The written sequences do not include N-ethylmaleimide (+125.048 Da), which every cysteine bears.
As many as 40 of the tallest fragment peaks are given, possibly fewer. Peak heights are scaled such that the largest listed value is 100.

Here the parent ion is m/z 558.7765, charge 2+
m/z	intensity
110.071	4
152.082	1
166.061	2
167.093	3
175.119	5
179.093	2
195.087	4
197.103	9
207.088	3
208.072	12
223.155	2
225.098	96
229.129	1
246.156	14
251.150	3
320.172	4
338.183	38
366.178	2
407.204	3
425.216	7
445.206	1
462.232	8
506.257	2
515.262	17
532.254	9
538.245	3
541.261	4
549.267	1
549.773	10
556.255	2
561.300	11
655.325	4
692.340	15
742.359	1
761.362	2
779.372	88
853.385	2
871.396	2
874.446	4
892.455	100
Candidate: SHLSMVSEAR (prob. 99%)
PTMs: none
Calculated mass: 1115.5393 Da
Precursor error: -0.8 ppm
Bonds covered: 9 of 9
Observed mass: 1115.538 Da
Order not fixed by the main ion series: none
Fragment matches: imm. H at 110.071, y1 at 175.119, a2 at 197.103, b2-H2O at 207.088, int(HL-CO) at 223.155, b2 at 225.098, y2-NH3 at 229.129, y2 at 246.156, int(HL) at 251.150, b3-H2O at 320.172, b3 at 338.183, b4-H2O at 407.204, b4 at 425.216, y4-NH3 at 445.206, y4 at 462.232, y9-H2O++ at 506.257, y9++ at 515.262, b5-H2O at 538.245, precursor-H2O++ at 549.773, b5 at 556.255, y5 at 561.300, b6 at 655.325, y6 at 692.340, b7 at 742.359, y7-H2O at 761.362, y7 at 779.372, b8-H2O at 853.385, b8 at 871.396, y8-H2O at 874.446, y8 at 892.455

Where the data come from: The study's record names Yarrowia lipolytica and Rhodotorula toruloides. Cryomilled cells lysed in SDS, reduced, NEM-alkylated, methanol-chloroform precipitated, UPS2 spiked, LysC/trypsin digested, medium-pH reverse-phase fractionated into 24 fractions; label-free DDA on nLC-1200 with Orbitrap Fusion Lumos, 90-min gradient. Recorded for this sample: strain: IFO0880; material: cells; method: label-free data-dependent acquisition, Orbitrap Fusion Lumos. The proteins had been digested by trypsin. Fragmentation = HCD.